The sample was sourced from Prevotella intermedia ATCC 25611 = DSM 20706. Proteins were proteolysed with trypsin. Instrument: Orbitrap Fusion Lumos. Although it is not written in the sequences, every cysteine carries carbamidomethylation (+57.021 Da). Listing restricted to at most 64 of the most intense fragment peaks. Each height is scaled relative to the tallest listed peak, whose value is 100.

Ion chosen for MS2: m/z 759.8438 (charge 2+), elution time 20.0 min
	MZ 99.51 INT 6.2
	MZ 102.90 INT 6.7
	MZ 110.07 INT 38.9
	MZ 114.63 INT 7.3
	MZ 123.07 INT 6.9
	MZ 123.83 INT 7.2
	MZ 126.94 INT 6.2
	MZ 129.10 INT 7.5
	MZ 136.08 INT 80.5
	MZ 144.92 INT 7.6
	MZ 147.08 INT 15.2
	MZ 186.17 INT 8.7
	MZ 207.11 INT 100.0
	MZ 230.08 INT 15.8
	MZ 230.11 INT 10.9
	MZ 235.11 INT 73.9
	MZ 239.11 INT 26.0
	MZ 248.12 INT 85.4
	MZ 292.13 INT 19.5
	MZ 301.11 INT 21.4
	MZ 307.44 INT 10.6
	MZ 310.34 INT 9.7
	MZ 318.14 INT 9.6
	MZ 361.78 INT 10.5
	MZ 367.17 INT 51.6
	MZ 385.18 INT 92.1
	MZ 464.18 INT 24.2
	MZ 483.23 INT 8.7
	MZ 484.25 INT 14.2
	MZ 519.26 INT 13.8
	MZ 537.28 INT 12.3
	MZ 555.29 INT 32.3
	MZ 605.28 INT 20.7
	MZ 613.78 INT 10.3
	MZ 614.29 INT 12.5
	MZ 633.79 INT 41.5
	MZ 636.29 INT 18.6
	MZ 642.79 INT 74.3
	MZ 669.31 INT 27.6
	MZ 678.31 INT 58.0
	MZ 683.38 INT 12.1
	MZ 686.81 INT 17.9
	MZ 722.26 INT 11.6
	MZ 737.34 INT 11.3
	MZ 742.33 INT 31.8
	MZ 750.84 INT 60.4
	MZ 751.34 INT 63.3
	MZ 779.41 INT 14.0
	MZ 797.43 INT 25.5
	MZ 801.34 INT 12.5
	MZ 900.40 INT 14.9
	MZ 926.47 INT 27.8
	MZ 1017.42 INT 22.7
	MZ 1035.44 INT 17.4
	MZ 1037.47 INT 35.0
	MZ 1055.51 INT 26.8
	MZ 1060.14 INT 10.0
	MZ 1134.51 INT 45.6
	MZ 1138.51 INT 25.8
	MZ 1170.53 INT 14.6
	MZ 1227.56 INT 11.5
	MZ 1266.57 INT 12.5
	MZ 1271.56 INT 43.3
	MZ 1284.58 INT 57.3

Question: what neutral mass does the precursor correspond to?
That works out to 1517.673 Da: (m/z − 1.00728) × 2.

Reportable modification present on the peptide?
No.

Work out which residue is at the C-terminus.
Glutamine, i.e. Q.

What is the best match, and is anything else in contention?
1. YAGGDEENKAVHTQ 0.99

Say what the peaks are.
110.07 -> imm. H; 136.08 -> imm. Y; 147.08 -> y1; 207.11 -> a2; 230.08 -> internal GGD; 230.11 -> y2-H2O; 235.11 -> b2; 239.11 -> internal HT; 248.12 -> y2; 292.13 -> b3; 301.11 -> internal AGGD; 367.17 -> y3-H2O; 385.18 -> y3; 464.18 -> b5; 484.25 -> y4; 519.26 -> y9-H2O²⁺; 537.28 -> y5-H2O; 555.29 -> y5; 605.28 -> y11-H2O²⁺; 614.29 -> y11²⁺; 633.79 -> y12-H2O²⁺; 636.29 -> b12²⁺; 642.79 -> y12²⁺; 669.31 -> y13-H2O²⁺; 678.31 -> y13²⁺; 683.38 -> y6; 686.81 -> b13²⁺; 722.26 -> b7; 750.84 -> p-H2O²⁺; 751.34 -> p-H2O²⁺ iso1; 779.41 -> y7-H2O; 797.43 -> y7; 926.47 -> y8; 1017.42 -> b10-H2O; 1035.44 -> b10; 1055.51 -> y9; 1134.51 -> b11; 1170.53 -> y10; 1227.56 -> y11; 1266.57 -> y12-H2O; 1271.56 -> b12; 1284.58 -> y12

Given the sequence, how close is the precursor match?
The theoretical value, m/z 759.8446, yields a relative error of -1.1 ppm.

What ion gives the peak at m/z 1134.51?
The peak at m/z 1134.51 belongs to b11, i.e. the first 11 residues (YAGGDEENKAV), charge 1+.

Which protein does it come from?
DNA gyrase subunit B (gyrB, A0A1P8JI35), residues 577 to 590.